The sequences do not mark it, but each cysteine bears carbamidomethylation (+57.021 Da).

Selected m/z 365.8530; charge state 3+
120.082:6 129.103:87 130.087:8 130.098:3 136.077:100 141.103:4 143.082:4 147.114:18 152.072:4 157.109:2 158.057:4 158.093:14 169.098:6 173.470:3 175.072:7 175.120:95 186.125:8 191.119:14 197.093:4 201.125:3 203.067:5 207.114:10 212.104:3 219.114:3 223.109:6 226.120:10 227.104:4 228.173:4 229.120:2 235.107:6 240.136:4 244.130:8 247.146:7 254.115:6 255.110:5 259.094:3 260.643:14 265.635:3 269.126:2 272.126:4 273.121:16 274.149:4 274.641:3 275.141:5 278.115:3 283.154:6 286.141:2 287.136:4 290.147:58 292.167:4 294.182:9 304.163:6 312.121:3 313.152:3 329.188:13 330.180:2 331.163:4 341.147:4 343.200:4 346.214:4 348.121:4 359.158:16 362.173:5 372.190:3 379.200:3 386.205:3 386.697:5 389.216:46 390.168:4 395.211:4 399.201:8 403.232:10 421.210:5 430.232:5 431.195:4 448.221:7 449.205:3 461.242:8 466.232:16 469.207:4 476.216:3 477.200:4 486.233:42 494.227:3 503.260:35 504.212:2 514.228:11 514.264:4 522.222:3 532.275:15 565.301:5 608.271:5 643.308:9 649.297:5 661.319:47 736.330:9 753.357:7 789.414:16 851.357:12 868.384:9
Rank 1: VKDSYNVDR
Match probability: 0.98
Modified residues: none
Theoretical neutral mass: 1094.5356 Da
Explained intensity: 47%
Cleavages seen: 7 of 8
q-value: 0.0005
Protein match: Histidinol-phosphate aminotransferase (hisC, A0A2C9CC12)
Position in protein: 233-241
Protein's organism: Kuenenia stuttgartiensis
Neutral mass: 1094.537 Da
Residues the ladder does not order: V1-K2
Identified fragments:
136.077 → Imm-Y
175.120 → y1+
290.147 → y2+
389.216 → y3+
486.233 → y4-NH3+
503.260 → y4+
273.121 → y2-NH3+
158.093 → y1-NH3+
851.357 → y7-NH3+
736.330 → y6-NH3+
868.384 → y7+
244.130 → int KD
753.357 → y6+
175.072 → int DS-CO
203.067 → int DS
430.232 → b4+
649.297 → y5-NH3+
331.163 → int KDS
343.200 → b3+
228.173 → b2+
494.227 → int KDSY
278.115 → int YN
372.190 → y3-NH3+
313.152 → int KDS-H2O
157.109 → y1-H2O+

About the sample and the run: The sample was taken from Candidatus Kuenenia stuttgartensis. Recorded for this sample: run type: fraction series; strain: CSTR1; material: cell extract; extract: size exclusion fraction F17 (0.5 mL); fraction: F17. The protease here was trypsin. Acquisition: HCD on Orbitrap Fusion.